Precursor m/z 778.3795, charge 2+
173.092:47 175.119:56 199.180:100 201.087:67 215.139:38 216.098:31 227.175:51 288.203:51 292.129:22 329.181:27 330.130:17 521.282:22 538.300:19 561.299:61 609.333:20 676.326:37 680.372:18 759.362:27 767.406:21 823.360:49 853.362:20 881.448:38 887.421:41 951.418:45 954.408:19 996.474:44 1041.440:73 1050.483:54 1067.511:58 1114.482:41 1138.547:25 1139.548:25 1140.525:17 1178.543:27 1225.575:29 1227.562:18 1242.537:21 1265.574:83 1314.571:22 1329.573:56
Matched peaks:
y(1)	175.119
y(2)	288.203
y(5)	561.299
y(6)	676.326
y(7)	823.360
y(8)	951.418
y(9)	1114.482
y(11)	1242.537
y(12)	1329.573
b(2)	227.175
y(7)-CH4SO	759.362
y(8)-CH4SO	887.421
y(9)-CH4SO	1050.483
y(11)-CH4SO	1178.543
y(12)-CH4SO	1265.574
a(2)	199.180
SGA internal	216.098
GAY internal	292.129
LSGA internal	329.181
Putative peptide: ILSGAYQM[Oxidation]DSGEIR, probability 0.90
Elemental formula: C65H106N18O24S
Precursor error: +6.2 ppm
Bonds covered: 9 of 13
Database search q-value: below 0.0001
Observed mass: 1554.744 Da
Stretches of unproven order: G4-A5, S10-E12
Probable co-eluting peptide: AEESAADNSAASYLR, charge 2, m/z 777.86; its peaks: b(2) 201.087, b(3) 330.130, y(4) 538.300, y(5) 609.333, y(6) 680.372, y(7) 767.406, y(8) 881.448, y(9) 996.474, y(10) 1067.511, y(11) 1138.547, y(12) 1225.575

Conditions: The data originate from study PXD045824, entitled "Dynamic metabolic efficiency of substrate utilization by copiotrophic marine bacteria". Species listed for the study: Alteromonas macleodii and Ruegeria pomeroyi DSS-3. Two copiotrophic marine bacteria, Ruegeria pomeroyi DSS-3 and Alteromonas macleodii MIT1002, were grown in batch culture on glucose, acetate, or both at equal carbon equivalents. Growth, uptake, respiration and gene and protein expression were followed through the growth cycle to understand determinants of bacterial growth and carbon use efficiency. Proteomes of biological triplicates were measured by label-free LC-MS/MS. Conditions of this sample: strain: DSS-3; material: cells; medium: glucose + acetate. Digestion enzyme: trypsin. Instrument used: Orbitrap Fusion.